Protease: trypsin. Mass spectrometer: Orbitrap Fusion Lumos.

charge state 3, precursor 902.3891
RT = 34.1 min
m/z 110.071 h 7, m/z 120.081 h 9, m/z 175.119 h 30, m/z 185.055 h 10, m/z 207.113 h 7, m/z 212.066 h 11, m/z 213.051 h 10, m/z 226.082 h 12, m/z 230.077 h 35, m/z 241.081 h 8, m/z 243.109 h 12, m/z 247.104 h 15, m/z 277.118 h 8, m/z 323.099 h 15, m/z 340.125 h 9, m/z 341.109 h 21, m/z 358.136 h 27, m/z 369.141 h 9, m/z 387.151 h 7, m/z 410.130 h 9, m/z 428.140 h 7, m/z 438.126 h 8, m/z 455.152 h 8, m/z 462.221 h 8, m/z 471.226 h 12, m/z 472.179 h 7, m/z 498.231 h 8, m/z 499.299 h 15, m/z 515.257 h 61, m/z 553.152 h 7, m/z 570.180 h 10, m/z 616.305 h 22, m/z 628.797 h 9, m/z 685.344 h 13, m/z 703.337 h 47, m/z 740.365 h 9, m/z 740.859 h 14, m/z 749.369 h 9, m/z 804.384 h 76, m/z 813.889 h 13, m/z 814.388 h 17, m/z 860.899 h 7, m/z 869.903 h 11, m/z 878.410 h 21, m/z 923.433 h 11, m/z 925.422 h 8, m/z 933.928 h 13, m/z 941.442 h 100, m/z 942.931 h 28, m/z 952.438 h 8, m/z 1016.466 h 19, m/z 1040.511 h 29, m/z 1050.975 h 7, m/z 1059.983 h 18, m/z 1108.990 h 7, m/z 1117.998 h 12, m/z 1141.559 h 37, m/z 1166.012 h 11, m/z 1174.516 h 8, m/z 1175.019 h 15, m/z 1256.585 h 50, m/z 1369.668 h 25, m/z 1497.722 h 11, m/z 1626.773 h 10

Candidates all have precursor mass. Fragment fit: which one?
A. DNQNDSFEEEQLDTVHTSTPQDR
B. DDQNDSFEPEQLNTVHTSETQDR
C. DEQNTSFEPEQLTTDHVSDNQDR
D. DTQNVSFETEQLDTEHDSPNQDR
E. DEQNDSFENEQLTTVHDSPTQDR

Choice A, DNQNDSFEEEQLDTVHTSTPQDR.

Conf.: almost certain
Annotated peaks: 110.071 (H immonium); 120.081 (F immonium); 175.119 (y1); 212.066 (b2-H2O); 213.051 (b2-NH3); 230.077 (b2); 243.109 (int. NQ); 277.118 (int. FE); 340.125 (b3-H2O); 341.109 (b3-NH3); 358.136 (b3); 369.141 (int. EEQ-H2O); 387.151 (int. EEQ); 455.152 (b4-NH3); 462.221 (y8-H2O^2); 471.226 (y8^2); 472.179 (b4); 498.231 (y4-NH3); 515.257 (y4); 570.180 (b5-NH3); 616.305 (y5); 628.797 (y11^2); 685.344 (y12^2); 703.337 (y6); 740.365 (y13-H2O^2); 740.859 (y13-NH3^2); 749.369 (y13^2); 804.384 (y7); 813.889 (y14^2); 814.388 (y14^2 iso1); 869.903 (y15-NH3^2); 878.410 (y15^2); 923.433 (y8-H2O); 933.928 (y16-H2O^2); 941.442 (y8); 942.931 (y16^2); 1016.466 (y17^2); 1040.511 (y9); 1050.975 (y18-H2O^2); 1059.983 (y18^2); 1108.990 (y19-NH3^2); 1141.559 (y10); 1166.012 (y20-NH3^2); 1174.516 (y20^2); 1175.019 (y20^2 iso1); 1256.585 (y11); 1369.668 (y12); 1497.722 (y13); 1626.773 (y14)